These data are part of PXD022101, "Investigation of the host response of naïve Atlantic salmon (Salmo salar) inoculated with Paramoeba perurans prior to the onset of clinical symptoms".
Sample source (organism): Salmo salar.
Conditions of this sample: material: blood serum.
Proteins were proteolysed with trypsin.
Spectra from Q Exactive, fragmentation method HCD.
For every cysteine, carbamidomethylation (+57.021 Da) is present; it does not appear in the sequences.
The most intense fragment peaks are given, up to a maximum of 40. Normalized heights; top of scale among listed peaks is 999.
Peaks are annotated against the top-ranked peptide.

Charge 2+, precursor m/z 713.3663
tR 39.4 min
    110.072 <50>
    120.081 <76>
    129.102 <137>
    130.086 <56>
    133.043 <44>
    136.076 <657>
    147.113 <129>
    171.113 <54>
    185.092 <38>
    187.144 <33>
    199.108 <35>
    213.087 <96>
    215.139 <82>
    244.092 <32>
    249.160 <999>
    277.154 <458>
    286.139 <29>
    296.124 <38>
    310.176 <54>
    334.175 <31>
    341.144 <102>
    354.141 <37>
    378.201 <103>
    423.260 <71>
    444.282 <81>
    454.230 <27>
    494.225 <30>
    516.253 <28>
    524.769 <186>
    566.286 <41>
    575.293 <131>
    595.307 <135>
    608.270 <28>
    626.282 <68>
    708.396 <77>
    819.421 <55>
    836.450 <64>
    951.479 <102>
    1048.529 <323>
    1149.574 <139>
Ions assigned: 147.113 [y1 +K], 310.176 [y2 +Y], 423.260 [y3 +L], 595.307 [y5 +GD], 708.396 [y6 +L], 836.450 [y7 +Q], 951.479 [y8 +D], 1048.529 [y9 +P], 524.769 [y9 2+], 1149.574 [y10 +T], 575.293 [y10 2+], 277.154 [b2 +YI], 378.201 [b3 +T], 129.102 [y1-H2O], 130.086 [y1-NH3], 819.421 [y7-NH3], 516.253 [y9-NH3 2+], 566.286 [y10-H2O 2+], 249.160 [a2], 171.113 [int LG], 185.092 [int PD-CO], 187.144 [int IT-CO], 199.108 [int TP], 213.087 [int PD], 215.139 [int IT], 244.092 [int DQ], 286.139 [int LGD], 341.144 [int PDQ], 454.230 [int PDQL], 626.282 [int PDQLGD], 136.076 [imm Y]
Best hit: YITPDQLGDLYK
Probability correct: 99%
Next best: none found
Chemical formula: C66H100N14O21 | Mass error: -0.5 ppm | Matched intensity: 92% | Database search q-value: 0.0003 | Observed mass: 1424.718 Da